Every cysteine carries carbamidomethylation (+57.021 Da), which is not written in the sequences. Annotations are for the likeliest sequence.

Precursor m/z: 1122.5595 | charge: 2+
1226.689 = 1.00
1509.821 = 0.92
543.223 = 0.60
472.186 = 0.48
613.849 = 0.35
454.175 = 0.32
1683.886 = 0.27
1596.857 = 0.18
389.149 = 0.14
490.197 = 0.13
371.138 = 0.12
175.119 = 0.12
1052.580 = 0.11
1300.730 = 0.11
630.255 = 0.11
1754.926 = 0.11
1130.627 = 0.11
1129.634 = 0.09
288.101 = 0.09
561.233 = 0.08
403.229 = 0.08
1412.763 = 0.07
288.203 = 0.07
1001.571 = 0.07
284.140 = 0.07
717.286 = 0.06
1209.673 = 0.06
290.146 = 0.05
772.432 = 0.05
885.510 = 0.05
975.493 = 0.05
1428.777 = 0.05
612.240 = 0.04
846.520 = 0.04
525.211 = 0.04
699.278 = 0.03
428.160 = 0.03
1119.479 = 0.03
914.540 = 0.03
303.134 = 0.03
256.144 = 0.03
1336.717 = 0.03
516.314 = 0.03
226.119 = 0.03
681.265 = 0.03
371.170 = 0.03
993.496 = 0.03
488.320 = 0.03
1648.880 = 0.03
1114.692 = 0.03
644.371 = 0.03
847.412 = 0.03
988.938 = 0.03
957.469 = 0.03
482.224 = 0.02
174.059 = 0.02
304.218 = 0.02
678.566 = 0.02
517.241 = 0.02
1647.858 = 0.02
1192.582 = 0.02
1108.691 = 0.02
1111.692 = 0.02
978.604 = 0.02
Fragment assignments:
175.119 → y1
290.146 → y2
403.229 → y3
516.314 → y4
644.371 → y5
772.432 → y6
885.510 → y7
1129.634 → y9
1226.689 → y10
613.849 → y10++
1412.763 → y11
1509.821 → y12
1596.857 → y13
1683.886 → y14
1754.926 → y15
174.059 → b1
288.101 → b2
389.149 → b3
490.197 → b4
561.233 → b5
1209.673 → y10-NH3
371.138 → b3-H2O
472.186 → b4-H2O
543.223 → b5-H2O
630.255 → b6-H2O
717.286 → b7-H2O
256.144 → internal PW-CO
284.140 → internal PW
371.170 → internal SPW
Candidate: (ac)-MNTTASSPWPPFLQQLLDR [0.99]
PTMs: acetylation on the N-terminus
Theoretical neutral mass: 2243.1045 Da
Error: -0.0 ppm
Matched intensity: 77%
Backbone bonds with an ion: 17 of 18
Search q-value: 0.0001
Source protein: Anthranilate phosphoribosyltransferase (trpD, P73617)
Position in protein: 1-19
Taxon: Synechocystis sp.
Order not shown by the fragments: P11-F12

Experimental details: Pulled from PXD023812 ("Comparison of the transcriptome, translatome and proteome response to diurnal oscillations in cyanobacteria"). The sample derives from Synechocystis sp. PCC 6803 substr. GT-I. Sample conditions: strain: PCC 6803 substrain GT-I; material: cells; medium: BG-11; setting: turbidostat photobioreactor, artificial day-night light regime, 7% CO2. The enzyme used for digestion was trypsin. Measured on Q Exactive HF (HCD).